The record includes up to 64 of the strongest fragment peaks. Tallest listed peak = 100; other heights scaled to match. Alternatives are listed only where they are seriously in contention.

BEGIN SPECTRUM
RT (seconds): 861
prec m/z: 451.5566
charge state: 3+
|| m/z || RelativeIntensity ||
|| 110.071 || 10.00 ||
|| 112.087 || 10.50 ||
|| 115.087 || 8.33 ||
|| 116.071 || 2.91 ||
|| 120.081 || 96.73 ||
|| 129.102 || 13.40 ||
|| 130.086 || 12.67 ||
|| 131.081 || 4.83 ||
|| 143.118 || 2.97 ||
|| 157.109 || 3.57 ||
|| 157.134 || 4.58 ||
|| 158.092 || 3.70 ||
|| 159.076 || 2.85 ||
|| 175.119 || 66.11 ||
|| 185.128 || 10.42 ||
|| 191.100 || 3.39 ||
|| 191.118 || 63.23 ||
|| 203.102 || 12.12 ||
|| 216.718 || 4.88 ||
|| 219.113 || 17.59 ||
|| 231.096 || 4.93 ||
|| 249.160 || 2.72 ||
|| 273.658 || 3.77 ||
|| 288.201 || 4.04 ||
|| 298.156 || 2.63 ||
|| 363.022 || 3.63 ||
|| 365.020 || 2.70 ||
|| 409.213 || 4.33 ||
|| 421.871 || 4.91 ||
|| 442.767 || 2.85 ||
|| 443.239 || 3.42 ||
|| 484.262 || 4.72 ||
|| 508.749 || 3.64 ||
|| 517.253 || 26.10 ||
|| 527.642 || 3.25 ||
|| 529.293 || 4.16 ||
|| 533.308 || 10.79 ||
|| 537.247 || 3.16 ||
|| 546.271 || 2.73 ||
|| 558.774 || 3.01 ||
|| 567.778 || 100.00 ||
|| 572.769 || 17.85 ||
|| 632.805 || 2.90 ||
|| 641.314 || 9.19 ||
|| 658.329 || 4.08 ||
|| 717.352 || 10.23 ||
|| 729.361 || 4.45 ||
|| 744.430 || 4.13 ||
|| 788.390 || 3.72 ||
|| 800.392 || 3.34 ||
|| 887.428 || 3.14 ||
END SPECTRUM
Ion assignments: 175.119 y1, 273.658 y4++, 409.213 y7++, 517.253 y9++, 567.778 y10++, 641.314 y11++, 219.113 b2, 157.109 y1-H2O, 158.092 y1-NH3, 529.293 y4-NH3, 658.329 y5-NH3, 729.361 y6-NH3, 800.392 y7-NH3, 887.428 y8-NH3, 508.749 y9-NH3++, 558.774 y10-H2O++, 632.805 y11-NH3++, 191.118 a2, 131.081 internal SA-CO, 159.076 internal SA, 203.102 internal TE-CO, 231.096 internal TE, 112.087 R-NH3 immonium, 120.081 F immonium
Potential peptides:
1. AFTESAAENTRR [confident]
PTMs: none
Calculated monoisotopic mass: 1351.6480 Da
Error: -0.1 ppm
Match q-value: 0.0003
From protein: Anthranilate synthase component I (trpE, Q0RGU4)
Position in protein: 261-272
Organism: Frankia alni
Precursor neutral mass: 1351.648 Da

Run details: Sample origin: Frankia alni ACN14a. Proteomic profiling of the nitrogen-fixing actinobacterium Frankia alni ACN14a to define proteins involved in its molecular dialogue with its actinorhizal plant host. Sample conditions: strain: ACN14a. The digestion used trypsin. Data were collected on Q Exactive.